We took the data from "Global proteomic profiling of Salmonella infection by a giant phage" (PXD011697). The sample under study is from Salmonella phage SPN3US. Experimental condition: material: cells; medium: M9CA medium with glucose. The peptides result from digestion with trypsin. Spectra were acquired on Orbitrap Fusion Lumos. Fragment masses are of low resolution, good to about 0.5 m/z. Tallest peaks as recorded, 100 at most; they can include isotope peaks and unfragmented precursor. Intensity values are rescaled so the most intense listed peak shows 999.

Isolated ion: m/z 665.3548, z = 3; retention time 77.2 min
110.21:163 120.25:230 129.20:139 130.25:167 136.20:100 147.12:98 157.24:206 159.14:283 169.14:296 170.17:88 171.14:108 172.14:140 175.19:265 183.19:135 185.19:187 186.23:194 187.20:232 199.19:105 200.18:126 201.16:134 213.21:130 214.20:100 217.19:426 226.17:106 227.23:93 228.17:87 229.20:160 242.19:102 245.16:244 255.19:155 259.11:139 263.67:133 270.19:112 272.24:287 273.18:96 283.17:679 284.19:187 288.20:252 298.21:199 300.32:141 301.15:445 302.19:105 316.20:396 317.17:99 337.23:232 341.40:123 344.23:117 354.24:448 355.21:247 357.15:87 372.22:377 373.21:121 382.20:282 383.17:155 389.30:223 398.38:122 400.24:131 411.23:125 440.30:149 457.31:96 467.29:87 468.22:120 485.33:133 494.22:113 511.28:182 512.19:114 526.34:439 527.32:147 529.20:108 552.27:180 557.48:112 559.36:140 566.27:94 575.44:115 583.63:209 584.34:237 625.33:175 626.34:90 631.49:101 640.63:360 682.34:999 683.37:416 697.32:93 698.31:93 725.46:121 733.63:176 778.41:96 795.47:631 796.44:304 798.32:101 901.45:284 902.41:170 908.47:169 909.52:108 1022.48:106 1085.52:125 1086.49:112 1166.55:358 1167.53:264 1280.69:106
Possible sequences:
#1 EGNVEWLGSNLLGVHTIR 0.99
Modified residues: none
Explained intensity: 43%
Cleavages seen: 13 of 17
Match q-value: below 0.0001
Neutral mass: 1993.043 Da
Interpreted peaks: 175.19 [y1 +R] | 288.20 [y2 +I] | 389.30 [y3 +T] | 526.34 [y4 +H] | 263.67 [y4^2] | 625.33 [y5 +V] | 682.34 [y6 +G] | 795.47 [y7 +L] | 398.38 [y7^2] | 908.47 [y8 +L] | 1166.55 [y11 +GSN] | 640.63 [y12^2 +L] | 733.63 [y13^2 +W] | 301.15 [b3 +EGN] | 400.24 [b4 +V] | 529.20 [b5 +E] | 270.19 [y2-18] | 283.17 [b3-18] | 382.20 [b4-18] | 697.32 [b6-18] | 372.22 [y3-17 or a4] | 110.21 [H immonium] | 159.14 [W immonium] | 527.32 [y4 13C] | 626.34 [y5 13C] | 683.37 [y6 13C] | 796.44 [y7 13C] | 909.52 [y8 13C] | 1167.53 [y11 13C]